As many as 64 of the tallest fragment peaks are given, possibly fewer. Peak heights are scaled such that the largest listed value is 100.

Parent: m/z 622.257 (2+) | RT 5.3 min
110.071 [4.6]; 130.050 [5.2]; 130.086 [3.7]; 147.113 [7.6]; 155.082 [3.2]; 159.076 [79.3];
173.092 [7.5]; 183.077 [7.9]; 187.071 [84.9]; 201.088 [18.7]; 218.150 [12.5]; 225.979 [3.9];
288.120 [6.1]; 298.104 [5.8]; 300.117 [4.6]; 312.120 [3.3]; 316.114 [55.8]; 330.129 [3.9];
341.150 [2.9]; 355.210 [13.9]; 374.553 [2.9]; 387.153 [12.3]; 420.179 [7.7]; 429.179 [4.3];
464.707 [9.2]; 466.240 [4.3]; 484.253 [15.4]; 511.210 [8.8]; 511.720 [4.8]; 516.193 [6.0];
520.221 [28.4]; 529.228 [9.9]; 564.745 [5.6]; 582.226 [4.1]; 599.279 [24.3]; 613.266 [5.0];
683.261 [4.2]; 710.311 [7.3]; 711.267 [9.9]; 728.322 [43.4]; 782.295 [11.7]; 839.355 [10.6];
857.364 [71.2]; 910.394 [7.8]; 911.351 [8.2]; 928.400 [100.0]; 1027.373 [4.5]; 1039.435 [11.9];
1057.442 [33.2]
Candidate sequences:
#1 DAEAEEDEHAK 0.99
Theoretical neutral mass: 1242.5000 Da
Backbone bonds with an ion: 10 of 10
Observed mass: 1242.499 Da
Termini: one end was not made by the enzyme
Order not shown by the fragments: none
Matched peaks:
- imm H, 110.071
- y1-NH3, 130.086
- y1, 147.113
- a2, 159.076
- int(AE-CO), 173.092
- int(AE-H2O), 183.077
- b2, 187.071
- int(AE), 201.088
- y2, 218.150
- a3, 288.120
- b3-H2O, 298.104
- int(EAE-H2O), 312.120
- b3, 316.114
- int(EAE), 330.129
- y3, 355.210
- b4, 387.153
- y7-H2O(2+), 420.179
- y8(2+), 464.707
- y4-H2O, 466.240
- y4, 484.253
- b5, 516.193
- y9-H2O(2+), 520.221
- y9(2+), 529.228
- y10(2+), 564.745
- y5, 599.279
- y6-H2O, 710.311
- y6, 728.322
- y7-H2O, 839.355
- y7, 857.364
- y8-H2O, 910.394
- y8, 928.400
- y9-H2O, 1039.435
- y9, 1057.442

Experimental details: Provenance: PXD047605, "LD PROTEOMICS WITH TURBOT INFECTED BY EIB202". Sample from Scophthalmus maximus. Sample details: material: liver lipid droplets; time: 48 hours post-injection; treatment: PBS injection (control). The peptides come from proteins digested with trypsin. MS instrument: Q Exactive HF | fragmentation: HCD.